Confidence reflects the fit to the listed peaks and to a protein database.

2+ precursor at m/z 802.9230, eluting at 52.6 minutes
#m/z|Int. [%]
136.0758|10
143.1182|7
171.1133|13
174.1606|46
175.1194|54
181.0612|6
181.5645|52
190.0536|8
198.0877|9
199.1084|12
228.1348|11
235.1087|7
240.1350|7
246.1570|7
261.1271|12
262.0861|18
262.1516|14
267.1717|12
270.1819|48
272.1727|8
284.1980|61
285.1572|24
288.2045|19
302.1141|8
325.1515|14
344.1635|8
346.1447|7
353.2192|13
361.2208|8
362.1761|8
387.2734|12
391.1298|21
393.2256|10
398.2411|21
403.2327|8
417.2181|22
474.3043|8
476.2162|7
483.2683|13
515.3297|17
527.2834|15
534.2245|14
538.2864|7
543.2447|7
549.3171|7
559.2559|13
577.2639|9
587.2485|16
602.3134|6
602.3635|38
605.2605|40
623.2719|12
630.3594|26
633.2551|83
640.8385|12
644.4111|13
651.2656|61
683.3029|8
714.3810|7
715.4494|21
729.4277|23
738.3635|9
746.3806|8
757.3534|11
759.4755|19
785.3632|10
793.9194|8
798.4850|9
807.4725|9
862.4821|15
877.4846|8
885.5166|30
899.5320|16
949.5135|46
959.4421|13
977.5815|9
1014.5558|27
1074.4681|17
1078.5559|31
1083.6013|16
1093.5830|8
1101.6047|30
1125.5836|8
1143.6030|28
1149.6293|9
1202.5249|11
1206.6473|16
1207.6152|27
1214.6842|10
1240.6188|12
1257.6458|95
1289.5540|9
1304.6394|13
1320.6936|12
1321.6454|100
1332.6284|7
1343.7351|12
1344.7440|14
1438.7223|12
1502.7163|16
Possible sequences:
1) IK(ac)NEESM(ox)LSQVLR (very strong, 99%)
Molecular formula: C67H117N19O24S
Precursor mass error: +4.7 ppm
Cleavages seen: 12 of 12
Source protein: ISWI chromatin-remodeling complex ATPase ISW1 (ISW1, P38144)
Protein positions: 329-341
Species: Saccharomyces cerevisiae
Precursor neutral mass: 1603.831 Da
Residues whose order the peaks leave open: none
Identified fragments: 175.1194 y1 | 288.2045 y2 | 387.2734 y3 | 515.3297 y4 | 602.3635 y5 | 715.4494 y6 | 862.4821 y7 | 949.5135 y8 | 1078.5559 y9 | 1207.6152 y10 | 1321.6454 y11 | 746.3806 y12^2+ | 284.1980 b2 | 398.2411 b3 | 527.2834 b4 | 798.4850 y7-CH4SO | 885.5166 y8-CH4SO | 1014.5558 y9-CH4SO | 1143.6030 y10-CH4SO | 1257.6458 y11-CH4SO | 714.3810 y12-CH4SO^2+ | 267.1717 b2-NH3 | 793.9194 p-H2O^2+ | 476.2162 int M(ox)LSQ | 543.2447 int K(ac)NEE | 143.1182 imm(K(ac))

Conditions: The material is from Saccharomyces cerevisiae. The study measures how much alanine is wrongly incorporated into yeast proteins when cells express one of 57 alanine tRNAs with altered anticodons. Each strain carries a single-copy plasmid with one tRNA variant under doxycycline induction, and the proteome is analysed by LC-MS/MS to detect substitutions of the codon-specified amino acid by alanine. Conditions of this sample: material: cells; medium: medium lacking leucine and uracil. Proteolytic enzyme: trypsin. Instrument: Orbitrap Eclipse, HCD.